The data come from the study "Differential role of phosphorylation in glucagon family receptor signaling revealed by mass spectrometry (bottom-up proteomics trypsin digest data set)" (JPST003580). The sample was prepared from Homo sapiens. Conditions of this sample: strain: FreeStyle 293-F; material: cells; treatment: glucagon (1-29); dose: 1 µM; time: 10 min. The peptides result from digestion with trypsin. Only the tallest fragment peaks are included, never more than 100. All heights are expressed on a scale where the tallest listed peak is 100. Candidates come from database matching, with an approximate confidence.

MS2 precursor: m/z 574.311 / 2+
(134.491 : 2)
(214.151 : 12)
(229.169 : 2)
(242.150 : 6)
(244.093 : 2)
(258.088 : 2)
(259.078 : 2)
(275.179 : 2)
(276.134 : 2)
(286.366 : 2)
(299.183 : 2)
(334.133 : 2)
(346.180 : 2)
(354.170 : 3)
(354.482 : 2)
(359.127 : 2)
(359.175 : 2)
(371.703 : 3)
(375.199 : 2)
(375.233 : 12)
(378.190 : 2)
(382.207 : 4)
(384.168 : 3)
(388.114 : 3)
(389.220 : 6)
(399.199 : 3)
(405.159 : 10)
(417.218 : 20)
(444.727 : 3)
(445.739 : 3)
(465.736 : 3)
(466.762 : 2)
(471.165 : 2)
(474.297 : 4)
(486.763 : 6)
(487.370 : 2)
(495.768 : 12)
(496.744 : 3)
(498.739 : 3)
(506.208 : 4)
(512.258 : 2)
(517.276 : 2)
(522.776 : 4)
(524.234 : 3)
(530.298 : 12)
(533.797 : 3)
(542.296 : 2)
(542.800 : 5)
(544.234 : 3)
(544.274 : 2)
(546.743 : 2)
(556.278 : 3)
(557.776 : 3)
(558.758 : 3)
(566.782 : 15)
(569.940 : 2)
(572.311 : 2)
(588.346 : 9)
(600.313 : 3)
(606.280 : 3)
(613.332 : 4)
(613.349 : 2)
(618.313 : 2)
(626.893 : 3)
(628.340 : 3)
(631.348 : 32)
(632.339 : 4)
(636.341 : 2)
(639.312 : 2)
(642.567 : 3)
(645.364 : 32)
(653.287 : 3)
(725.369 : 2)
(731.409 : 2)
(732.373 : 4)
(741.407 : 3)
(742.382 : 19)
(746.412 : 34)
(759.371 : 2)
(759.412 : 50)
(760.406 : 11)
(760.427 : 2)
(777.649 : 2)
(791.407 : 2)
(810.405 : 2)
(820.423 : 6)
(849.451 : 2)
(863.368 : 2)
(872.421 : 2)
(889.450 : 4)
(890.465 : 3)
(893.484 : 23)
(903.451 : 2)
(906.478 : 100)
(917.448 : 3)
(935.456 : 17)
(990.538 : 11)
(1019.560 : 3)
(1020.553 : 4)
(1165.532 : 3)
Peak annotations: 417.218 [y(3)], 530.298 [y(4)], 631.348 [y(5)], 759.412 [y(6)], 906.478 [y(7)], 1019.560 [y(8)], 242.150 [b(2)], 389.220 [b(3)], 517.276 [b(4)], 618.313 [b(5)], 731.409 [b(6)], 613.349 [y(5)-H2O], 741.407 [y(6)-H2O], 742.382 [y(6)-NH3], 371.703 [y(6)-NH3^2], 889.450 [y(7)-NH3], 600.313 [b(5)-H2O], 214.151 [a(2)], 276.134 [int(FQ)]
Candidate: (+57.02)-AIFQTIQNR 90%
Formula: C50H82N16O15
Calculated monoisotopic mass: 1146.6146 Da
Explained intensity: 43%
Bonds covered: 6 of 8
Protein: Importin-7 (IPO7, O95373)
Organism: Homo sapiens
Neutral mass: 1146.607 Da